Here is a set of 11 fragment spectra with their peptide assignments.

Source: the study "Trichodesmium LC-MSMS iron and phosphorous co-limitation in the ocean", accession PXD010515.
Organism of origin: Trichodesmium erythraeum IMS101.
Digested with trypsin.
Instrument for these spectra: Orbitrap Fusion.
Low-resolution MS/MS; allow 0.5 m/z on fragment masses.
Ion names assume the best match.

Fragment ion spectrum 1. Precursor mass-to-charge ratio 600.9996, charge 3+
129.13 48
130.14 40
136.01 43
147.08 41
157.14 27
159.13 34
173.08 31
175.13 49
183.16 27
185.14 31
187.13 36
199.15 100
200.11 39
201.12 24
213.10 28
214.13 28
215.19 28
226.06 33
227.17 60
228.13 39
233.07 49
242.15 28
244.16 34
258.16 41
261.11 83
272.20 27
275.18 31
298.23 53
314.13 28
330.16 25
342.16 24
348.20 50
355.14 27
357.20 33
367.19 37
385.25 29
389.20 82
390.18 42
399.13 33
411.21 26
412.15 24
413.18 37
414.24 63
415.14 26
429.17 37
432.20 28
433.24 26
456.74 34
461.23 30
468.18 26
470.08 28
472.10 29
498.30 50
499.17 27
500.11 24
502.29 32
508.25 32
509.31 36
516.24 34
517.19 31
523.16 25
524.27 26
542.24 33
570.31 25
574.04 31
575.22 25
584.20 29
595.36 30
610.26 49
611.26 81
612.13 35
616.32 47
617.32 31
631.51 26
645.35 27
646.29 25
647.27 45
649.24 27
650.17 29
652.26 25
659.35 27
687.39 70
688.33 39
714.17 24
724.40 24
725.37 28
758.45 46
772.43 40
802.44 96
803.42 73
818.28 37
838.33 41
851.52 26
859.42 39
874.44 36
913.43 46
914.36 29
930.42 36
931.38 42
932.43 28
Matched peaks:
147.08  y1 +K
275.18  y2 +Q
389.20  y3 +N
502.29  y4 +I
616.32  y5 +N
687.39  y6 +A
802.44  y7 +D
930.42  y8 +Q
652.26  y11(2+) +PYI
227.17  b2 +II
298.23  b3 +A
411.21  b4 +I
498.30  b5 +S
595.36  b6 +P
758.45  b7 +Y
129.13  y1-18
199.15  a2
136.01  immonium Y
688.33  y6+i
Candidates, best first: {"IIAISPYIQDANINQK": "very strong"}
Mods: none
Mass error: -0.7 ppm
Share of listed intensity explained: 26%
Protein's organism: Trichodesmium erythraeum
Order not fixed by the main ion series: none

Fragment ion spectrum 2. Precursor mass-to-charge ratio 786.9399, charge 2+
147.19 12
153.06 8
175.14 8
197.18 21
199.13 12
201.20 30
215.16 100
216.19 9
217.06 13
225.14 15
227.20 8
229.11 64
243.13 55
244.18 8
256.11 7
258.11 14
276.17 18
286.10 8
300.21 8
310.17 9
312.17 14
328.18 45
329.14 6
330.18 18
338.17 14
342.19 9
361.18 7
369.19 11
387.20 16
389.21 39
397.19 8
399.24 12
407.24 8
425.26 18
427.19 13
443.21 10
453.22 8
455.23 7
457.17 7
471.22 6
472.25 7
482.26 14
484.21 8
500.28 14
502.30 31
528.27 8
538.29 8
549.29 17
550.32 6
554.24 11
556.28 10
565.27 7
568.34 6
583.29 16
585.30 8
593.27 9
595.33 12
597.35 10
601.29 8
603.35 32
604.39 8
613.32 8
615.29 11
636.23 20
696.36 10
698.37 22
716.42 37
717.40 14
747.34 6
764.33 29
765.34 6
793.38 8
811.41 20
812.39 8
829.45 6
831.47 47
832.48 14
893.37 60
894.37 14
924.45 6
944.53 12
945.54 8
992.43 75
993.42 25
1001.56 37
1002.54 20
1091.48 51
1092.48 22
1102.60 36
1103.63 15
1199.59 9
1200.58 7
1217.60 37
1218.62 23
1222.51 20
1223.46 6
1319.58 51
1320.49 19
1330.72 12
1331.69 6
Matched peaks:
147.19  y1 +K
276.17  y2 +E
389.21  y3 +L
502.30  y4 +I
603.35  y5 +T
716.42  y6 +L
831.47  y7 +D
944.53  y8 +L
1001.56  y9 +G
1102.60  y10 +T
1217.60  y11 +D
1330.72  y12 +L
243.13  b2 +EL
471.22  b4 +LD
258.11  y2-18
585.30  y5-18
407.24  y7-18(2+)
1199.59  y11-18
225.14  b2-18
338.17  b3-18
453.22  b4-18
554.24  b5-18
215.16  a2
328.18  a3
443.21  a4
601.29  a6
829.45  a8
604.39  y5+i
717.40  y6+i
832.48  y7+i
945.54  y8+i
1002.54  y9+i
1103.63  y10+i
1218.62  y11+i
1331.69  y12+i
Candidates, best first: {"ELLDTGLDLTILEK": "very strong"}
Mods: none
Mass error: -0.4 ppm
Share of listed intensity explained: 43%
Protein's organism: Trichodesmium erythraeum
Order not fixed by the main ion series: E1-L2

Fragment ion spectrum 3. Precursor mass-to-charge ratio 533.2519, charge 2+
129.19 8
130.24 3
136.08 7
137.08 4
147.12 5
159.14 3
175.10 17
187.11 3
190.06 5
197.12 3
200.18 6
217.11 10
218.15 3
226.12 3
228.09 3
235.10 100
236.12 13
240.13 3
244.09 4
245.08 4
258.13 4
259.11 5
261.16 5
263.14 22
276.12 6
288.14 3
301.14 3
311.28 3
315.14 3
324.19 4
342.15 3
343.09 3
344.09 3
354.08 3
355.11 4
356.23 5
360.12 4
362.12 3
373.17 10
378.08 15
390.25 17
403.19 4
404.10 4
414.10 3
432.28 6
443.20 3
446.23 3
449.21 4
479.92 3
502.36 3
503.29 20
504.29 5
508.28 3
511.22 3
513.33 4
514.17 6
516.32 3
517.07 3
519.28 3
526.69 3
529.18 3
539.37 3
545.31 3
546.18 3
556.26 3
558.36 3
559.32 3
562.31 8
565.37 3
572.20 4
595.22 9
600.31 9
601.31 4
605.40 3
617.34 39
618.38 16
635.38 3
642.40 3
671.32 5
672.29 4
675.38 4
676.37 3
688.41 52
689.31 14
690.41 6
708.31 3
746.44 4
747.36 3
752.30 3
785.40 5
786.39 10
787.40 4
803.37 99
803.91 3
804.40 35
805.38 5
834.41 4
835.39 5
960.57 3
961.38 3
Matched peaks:
175.10  y1 +R
276.12  y2 +T
390.25  y3 +N
503.29  y4 +I
617.34  y5 +N
688.41  y6 +A
803.37  y7 +D
263.14  b2 +DF
378.08  b3 +D
449.21  b4 +A
258.13  y2-18
259.11  y2-17
373.17  y3-17
600.31  y5-17
671.32  y6-17
785.40  y7-18
786.39  y7-17
245.08  b2-18
360.12  b3-18
235.10  a2
504.29  y4+i
601.31  y5-17+i
618.38  y5+i
689.31  y6+i
787.40  y7-17+i
Candidates, best first: {"DFDANINTR": "very strong"}
Mods: none
Mass error: +0.5 ppm
Share of listed intensity explained: 60%
Protein's organism: Trichodesmium erythraeum
Order not fixed by the main ion series: D1-F2

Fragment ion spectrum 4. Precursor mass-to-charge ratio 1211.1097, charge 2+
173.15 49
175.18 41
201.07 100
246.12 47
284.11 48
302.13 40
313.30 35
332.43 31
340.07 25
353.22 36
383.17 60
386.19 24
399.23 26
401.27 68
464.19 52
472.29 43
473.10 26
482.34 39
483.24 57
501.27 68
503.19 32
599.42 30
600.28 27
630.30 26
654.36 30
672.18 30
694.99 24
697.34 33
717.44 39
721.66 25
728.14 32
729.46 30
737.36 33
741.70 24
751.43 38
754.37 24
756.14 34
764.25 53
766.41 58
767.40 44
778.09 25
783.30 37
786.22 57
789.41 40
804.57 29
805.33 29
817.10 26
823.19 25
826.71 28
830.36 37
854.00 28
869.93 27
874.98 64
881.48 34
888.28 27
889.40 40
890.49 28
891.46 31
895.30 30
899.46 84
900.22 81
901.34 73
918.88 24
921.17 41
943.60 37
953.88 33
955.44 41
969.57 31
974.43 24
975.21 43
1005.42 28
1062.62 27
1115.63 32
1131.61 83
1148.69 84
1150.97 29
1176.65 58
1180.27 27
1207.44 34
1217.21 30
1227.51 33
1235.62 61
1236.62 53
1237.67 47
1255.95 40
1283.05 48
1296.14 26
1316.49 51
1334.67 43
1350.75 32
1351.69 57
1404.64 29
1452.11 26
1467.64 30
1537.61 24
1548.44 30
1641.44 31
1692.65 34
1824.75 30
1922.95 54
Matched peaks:
175.18  y1 +R
246.12  y2 +A
889.40  y8
1148.69  y11 +STA
1235.62  y12 +S
1350.75  y13 +D
201.07  b2 +TV
302.13  b3 +T
401.27  b4 +V
599.42  b6 +VV
1404.64  y14-17
284.11  b3-18
383.17  b4-18
482.34  b5-18
173.15  a2
472.29  a5
890.49  y8+i
1236.62  y12+i
Candidates, best first: {"TVTVVVNDGDADSSTATTTINIAR": "strong"}
Mods: none
Mass error: +0.7 ppm
Share of listed intensity explained: 23%
Protein's organism: Trichodesmium erythraeum
Order not fixed by the main ion series: T1-V2, N7-A11, S14-A16, T17-I22

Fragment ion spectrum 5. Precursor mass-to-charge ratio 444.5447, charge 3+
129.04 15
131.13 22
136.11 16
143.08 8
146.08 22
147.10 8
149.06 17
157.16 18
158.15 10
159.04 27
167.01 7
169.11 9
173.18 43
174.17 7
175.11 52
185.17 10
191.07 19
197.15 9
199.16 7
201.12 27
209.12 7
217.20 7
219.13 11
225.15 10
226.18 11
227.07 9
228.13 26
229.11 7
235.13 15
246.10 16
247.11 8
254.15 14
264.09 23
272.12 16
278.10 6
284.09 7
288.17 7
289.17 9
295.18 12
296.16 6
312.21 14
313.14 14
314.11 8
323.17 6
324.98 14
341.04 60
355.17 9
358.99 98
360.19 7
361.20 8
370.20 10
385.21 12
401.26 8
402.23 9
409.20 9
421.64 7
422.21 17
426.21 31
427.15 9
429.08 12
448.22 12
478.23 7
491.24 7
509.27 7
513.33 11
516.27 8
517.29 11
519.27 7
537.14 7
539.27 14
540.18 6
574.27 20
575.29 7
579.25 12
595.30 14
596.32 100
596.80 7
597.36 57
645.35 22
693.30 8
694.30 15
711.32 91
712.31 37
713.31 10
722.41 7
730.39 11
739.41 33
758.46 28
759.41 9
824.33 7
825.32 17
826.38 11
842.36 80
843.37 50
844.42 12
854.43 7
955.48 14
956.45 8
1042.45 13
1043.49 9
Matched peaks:
175.11  y1 +R
312.21  y2 +H
426.21  y3 +N
539.27  y4 +L
596.32  y5 +G
711.32  y6 +D
842.36  y7 +M
421.64  y7(2+)
955.48  y8 +L
478.23  y8(2+)
1042.45  y9 +S
219.13  b2 +MS
295.18  y2-17
409.20  y3-17
693.30  y6-18
694.30  y6-17
824.33  y7-18
825.32  y7-17
272.12  b3-18
191.07  a2
579.25  b11(2+) or y5-17
427.15  y3+i
540.18  y4+i
712.31  y6+i
826.38  y7-17+i
843.37  y7+i
956.45  y8+i
1043.49  y9+i
Candidates, best first: {"MSASLMDGLNHR": "very strong"}
Mods: none
Mass error: +0.1 ppm
Share of listed intensity explained: 39%
Protein's organism: Trichodesmium erythraeum
Order not fixed by the main ion series: M1-S2

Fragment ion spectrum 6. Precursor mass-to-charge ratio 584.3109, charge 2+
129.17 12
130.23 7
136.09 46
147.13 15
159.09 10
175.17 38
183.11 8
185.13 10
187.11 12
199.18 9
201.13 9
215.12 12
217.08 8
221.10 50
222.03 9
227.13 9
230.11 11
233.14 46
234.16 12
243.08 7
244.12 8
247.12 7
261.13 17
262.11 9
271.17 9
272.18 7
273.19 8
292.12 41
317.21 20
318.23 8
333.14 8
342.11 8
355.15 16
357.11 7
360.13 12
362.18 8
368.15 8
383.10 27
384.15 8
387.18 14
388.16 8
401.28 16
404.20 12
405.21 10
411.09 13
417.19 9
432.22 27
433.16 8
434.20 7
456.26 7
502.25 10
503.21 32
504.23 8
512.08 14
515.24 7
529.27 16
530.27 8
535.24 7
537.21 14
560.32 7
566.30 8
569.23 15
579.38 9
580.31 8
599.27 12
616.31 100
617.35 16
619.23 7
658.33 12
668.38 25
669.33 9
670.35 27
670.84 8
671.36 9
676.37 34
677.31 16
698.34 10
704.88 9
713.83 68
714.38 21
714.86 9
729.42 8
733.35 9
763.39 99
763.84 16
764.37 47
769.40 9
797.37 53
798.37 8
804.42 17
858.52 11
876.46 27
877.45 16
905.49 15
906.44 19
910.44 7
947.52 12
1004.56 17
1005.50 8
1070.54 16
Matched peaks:
175.17  y1 +R
404.20  y3 +ND
503.21  y4 +V
616.31  y5 +I
763.39  y6 +F
876.46  y7 +L
947.52  y8 +A
1004.56  y9 +G
221.10  b2 +YG
292.12  b3 +A
405.21  b4 +L
273.19  y2-17
599.27  y5-17
535.24  b5-17
387.18  b4-18 or y3-17
504.23  y4+i
617.35  y5+i
877.45  y7+i
1005.50  y9+i
Candidates, best first: {"YGALFIVNDR": "very strong"}
Mods: none
Mass error: -1.0 ppm
Share of listed intensity explained: 31%
Protein's organism: Trichodesmium erythraeum
Order not fixed by the main ion series: N8-D9

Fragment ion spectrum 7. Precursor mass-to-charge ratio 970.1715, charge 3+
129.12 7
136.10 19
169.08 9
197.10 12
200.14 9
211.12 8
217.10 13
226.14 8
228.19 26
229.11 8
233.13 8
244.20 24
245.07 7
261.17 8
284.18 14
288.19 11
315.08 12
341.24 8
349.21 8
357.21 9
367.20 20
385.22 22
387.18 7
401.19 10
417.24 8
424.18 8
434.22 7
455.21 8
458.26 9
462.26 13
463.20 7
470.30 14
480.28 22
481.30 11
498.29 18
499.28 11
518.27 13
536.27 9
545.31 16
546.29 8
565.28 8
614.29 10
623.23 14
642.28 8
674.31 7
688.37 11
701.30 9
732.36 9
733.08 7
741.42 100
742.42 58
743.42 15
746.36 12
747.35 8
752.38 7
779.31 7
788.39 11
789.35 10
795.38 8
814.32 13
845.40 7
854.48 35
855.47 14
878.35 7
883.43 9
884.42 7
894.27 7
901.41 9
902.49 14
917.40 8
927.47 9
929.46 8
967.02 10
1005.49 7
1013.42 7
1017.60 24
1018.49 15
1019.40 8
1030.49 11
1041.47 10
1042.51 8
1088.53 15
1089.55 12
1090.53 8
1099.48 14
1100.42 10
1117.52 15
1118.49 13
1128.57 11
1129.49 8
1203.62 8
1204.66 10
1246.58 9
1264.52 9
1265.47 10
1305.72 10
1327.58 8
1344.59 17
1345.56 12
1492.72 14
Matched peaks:
244.20  y2 +PK
357.21  y3 +L
458.26  y4 +T
545.31  y5 +S
741.42  y7 +PV
854.48  y8 +I
1017.60  y9 +Y
1088.53  y10 +A
1203.62  y11 +D
228.19  b2 +VQ
315.08  b3 +S
462.26  b4 +F
1041.47  b9
1128.57  b10 +S
1344.59  b12 +SE
746.36  b13(2+) +F
129.12  y1-18
226.14  y2-18
211.12  b2-17
1327.58  b12-17
200.14  a2
434.22  a4
1013.42  a9
136.10  immonium Y
742.42  y7+i
855.47  y8+i
1018.49  y9+i
1089.55  y10+i
1129.49  b10+i
1345.56  b12+i
Candidates, best first: {"VQSFLESHLSSEFLTDAYIPVSTLPK": "very strong"}
Mods: none
Mass error: +0.7 ppm
Share of listed intensity explained: 43%
Protein's organism: Trichodesmium erythraeum
Order not fixed by the main ion series: V1-Q2, L5-L9, S11-E12, L14-T15, P20-V21, P25-K26

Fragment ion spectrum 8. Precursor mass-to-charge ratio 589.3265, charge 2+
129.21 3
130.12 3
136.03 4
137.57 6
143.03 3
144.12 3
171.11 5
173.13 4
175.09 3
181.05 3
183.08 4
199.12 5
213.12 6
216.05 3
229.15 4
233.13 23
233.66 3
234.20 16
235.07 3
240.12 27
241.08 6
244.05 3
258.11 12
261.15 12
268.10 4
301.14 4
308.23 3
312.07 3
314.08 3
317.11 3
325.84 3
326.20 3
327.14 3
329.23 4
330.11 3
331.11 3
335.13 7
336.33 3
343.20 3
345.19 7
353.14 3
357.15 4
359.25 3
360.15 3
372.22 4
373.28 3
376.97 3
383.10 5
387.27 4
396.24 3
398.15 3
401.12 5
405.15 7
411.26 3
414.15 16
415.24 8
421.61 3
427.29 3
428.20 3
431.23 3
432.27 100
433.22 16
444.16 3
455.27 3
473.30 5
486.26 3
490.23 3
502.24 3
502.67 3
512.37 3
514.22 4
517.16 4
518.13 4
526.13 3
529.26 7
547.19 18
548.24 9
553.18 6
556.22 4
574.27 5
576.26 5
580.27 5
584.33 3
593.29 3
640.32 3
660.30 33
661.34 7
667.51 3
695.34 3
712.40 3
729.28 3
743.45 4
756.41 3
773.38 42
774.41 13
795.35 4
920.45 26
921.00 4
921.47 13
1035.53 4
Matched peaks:
335.13  y3 +TSK
432.27  y4 +P
547.19  y5 +D
660.30  y6 +L
773.38  y7 +L
920.45  y8 +F
258.11  b3 +GSL
405.15  b4 +F
216.05  y2-18
317.11  y3-18
414.15  y4-18
529.26  y5-18
756.41  y7-17
240.12  b3-18
433.22  y4+i
661.34  y6+i
774.41  y7+i
Candidates, best first: {"GSLFLLDPTSK": "very strong"}
Mods: none
Mass error: -0.5 ppm
Share of listed intensity explained: 49%
Protein's organism: Trichodesmium erythraeum
Order not fixed by the main ion series: G1-L3, T9-K11

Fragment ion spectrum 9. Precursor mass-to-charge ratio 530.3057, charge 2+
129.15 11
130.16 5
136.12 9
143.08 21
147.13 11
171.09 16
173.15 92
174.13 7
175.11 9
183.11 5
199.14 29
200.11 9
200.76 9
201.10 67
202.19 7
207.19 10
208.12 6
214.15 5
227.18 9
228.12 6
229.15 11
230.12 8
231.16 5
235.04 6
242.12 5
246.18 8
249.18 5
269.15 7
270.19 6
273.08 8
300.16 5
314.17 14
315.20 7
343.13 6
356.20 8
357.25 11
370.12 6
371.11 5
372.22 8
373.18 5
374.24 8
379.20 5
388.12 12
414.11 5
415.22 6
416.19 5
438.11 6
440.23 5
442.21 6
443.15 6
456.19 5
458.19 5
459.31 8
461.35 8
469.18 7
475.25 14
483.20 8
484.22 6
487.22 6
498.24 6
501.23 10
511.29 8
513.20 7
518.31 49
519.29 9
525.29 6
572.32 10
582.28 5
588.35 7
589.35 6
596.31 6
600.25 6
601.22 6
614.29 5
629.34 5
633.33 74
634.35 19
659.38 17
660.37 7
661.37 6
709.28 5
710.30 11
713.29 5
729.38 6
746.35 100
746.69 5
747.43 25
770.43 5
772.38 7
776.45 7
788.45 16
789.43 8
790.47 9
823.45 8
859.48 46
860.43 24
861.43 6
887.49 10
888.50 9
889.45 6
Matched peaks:
147.13  y1 +K
246.18  y2 +V
374.24  y3 +Q
461.35  y4 +S
518.31  y5 +G
633.33  y6 +D
746.35  y7 +L
859.48  y8 +I
201.10  b2 +SL
314.17  b3 +I
129.15  y1-18
229.15  y2-17
356.20  y3-18
357.25  y3-17
501.23  y5-17
729.38  y7-17
183.11  b2-18
173.15  a2
519.29  y5+i
634.35  y6+i
860.43  y8+i
Candidates, best first: {"SLILDGSQVK": "very strong"}
Mods: none
Mass error: -0.3 ppm
Share of listed intensity explained: 49%
Protein's organism: Trichodesmium erythraeum
Order not fixed by the main ion series: S1-L2

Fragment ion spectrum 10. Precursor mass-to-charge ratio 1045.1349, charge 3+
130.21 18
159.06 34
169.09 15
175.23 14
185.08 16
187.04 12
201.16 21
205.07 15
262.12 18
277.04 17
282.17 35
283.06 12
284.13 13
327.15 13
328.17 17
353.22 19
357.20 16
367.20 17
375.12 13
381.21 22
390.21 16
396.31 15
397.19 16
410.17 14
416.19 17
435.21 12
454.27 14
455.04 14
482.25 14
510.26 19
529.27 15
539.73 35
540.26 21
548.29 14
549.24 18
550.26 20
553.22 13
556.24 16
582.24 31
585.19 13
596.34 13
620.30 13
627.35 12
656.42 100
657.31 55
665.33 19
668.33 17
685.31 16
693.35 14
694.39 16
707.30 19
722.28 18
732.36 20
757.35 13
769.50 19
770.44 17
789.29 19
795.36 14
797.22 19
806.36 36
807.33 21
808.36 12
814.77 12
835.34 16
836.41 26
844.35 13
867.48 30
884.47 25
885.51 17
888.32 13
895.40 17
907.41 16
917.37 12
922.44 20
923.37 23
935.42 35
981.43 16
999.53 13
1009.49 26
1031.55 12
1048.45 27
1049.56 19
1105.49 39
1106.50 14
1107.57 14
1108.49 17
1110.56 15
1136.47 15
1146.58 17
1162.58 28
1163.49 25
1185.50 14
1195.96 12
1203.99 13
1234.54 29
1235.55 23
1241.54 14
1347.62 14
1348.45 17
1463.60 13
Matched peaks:
175.23  y1 +R
549.24  y4 +WMG
806.36  y7 +GAE
1105.49  y10 +ALD
1234.54  y11 +E
1347.62  y12 +I
205.07  b2 +GF
262.12  b3 +G
789.29  y7-17
187.04  b2-18
159.06  immonium W
807.33  y7+i
1106.50  y10+i
1235.55  y11+i
Candidates, best first: {"GFGFVEM(+15.99)SSENEEQKAIEALDGAEWMGR": "strong"}
Mods: oxidation on M7
Mass error: +0.8 ppm
Share of listed intensity explained: 16%
Protein's organism: Trichodesmium erythraeum
Order not fixed by the main ion series: G1-F2, F4-A16, A19-D21, G22-E24, W25-G27

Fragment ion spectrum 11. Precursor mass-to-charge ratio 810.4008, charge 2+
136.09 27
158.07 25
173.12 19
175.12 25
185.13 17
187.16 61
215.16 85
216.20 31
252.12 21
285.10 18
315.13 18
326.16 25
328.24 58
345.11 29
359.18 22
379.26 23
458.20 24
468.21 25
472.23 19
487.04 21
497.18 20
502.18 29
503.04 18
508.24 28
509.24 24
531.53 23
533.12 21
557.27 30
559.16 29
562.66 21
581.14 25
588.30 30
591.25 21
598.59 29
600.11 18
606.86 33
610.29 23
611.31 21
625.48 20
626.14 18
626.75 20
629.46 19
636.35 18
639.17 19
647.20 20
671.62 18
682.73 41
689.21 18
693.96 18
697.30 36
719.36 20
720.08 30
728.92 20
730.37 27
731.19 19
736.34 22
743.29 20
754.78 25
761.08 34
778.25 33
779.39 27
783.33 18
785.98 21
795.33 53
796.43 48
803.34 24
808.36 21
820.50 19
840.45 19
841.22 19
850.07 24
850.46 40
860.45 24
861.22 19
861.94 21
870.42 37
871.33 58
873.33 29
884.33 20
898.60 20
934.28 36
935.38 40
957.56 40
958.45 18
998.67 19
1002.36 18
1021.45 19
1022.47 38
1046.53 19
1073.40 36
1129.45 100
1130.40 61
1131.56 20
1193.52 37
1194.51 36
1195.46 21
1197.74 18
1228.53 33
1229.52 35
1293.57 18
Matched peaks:
175.12  y1 +R
379.26  y3 +M(+15.99)G
508.24  y4 +E
736.34  y6 +DI
934.28  y8 +PT
1021.45  y9 +S
1193.52  y11 +GD
215.16  b2 +TL
328.24  b3 +I
783.33  b8
884.33  b9 +T
158.07  y1-17
719.36  y6-17
187.16  a2
Candidates, best first: {"TLIVGDSPTDIEM(+15.99)GR": "very strong"}
Mods: oxidation on M13
Mass error: -0.1 ppm
Share of listed intensity explained: 17%
Protein's organism: Trichodesmium erythraeum
Order not fixed by the main ion series: T1-L2, G5-D6, D10-I11, M13-G14